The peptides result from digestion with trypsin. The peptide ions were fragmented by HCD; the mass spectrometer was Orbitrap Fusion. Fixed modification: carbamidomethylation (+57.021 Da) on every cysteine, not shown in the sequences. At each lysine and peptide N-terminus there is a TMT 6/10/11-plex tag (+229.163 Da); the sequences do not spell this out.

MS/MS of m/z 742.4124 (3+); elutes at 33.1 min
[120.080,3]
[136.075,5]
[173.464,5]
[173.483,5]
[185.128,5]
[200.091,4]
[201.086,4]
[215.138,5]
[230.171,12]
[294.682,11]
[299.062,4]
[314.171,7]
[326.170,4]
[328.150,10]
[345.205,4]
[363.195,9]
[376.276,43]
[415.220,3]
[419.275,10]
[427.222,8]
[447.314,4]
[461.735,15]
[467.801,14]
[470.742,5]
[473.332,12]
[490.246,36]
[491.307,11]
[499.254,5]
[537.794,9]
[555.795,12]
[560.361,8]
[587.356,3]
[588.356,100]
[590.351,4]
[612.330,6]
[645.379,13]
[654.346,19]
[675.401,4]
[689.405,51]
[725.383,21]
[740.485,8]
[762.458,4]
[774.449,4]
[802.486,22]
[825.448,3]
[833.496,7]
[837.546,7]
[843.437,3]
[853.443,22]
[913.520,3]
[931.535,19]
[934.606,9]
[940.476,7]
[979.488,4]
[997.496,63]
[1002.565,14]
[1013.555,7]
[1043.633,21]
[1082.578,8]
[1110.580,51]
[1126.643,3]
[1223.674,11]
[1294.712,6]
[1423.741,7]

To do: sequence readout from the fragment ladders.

The precursor at m/z 742.4124 with charge 3+ has a neutral mass of 2224.215 Da.

y series, read from the C-terminus, starting from water plus a proton (19.018):
y1 376.276: +357.258 = K(+229.16)
y2 491.307: +115.031 = D
y3 588.356: +97.049 = P
y4 689.405: +101.049 = T
y5 802.486: +113.081 = L/I
y6 931.535: +129.049 = E
y7 1002.565: +71.030 = A
What remains between the final y ion and the whole peptide (MH+)? 1222.66 = an unassigned stretch

We read the b series from the N-terminus, starting from a proton (1.007):
b(n) 654.346: +653.339 = an unassigned stretch
b(n) 725.383: +71.037 = A
b(n) 853.443: +128.060 = Q
b(n) 940.476: +87.033 = S
b(n) 997.496: +57.020 = G
b(n) 1110.580: +113.084 = L/I
b(n) 1223.674: +113.094 = L/I
b(n) 1294.712: +71.038 = A
b(n) 1423.741: +129.029 = E

These singly charged ions give only part of the sequence: [653.339]AQSGLLAELTPDK. Leu and Ile weigh the same, so both are written L.

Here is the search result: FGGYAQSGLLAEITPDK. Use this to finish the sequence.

The gap of 653.339 is [TMT6plex]-FGGY, calculated 653.338.
The whole peptide comes to 2224.215 Da, against 2224.215 measured.

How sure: firm, 99%
Fragment matches: 376.28 -> y1 | 491.31 -> y2 | 588.36 -> y3 | 294.68 -> y3++ | 689.41 -> y4 | 345.21 -> y4++ | 802.49 -> y5 | 931.54 -> y6 | 1002.57 -> y7 | 654.35 -> b4 | 725.38 -> b5 | 853.44 -> b6 | 940.48 -> b7 | 997.50 -> b8 | 1110.58 -> b9 | 1223.67 -> b10 | 1294.71 -> b11 | 1423.74 -> b12 | 913.52 -> y6-H2O | 979.49 -> b8-H2O | 825.45 -> a6 | 185.13 -> internal LA | 201.09 -> internal AE | 215.14 -> internal IT | 314.17 -> internal LAE | 415.22 -> internal AEIT | 427.22 -> internal ITPD | 120.08 -> immonium F | 136.08 -> immonium Y | 230.17 -> whole tag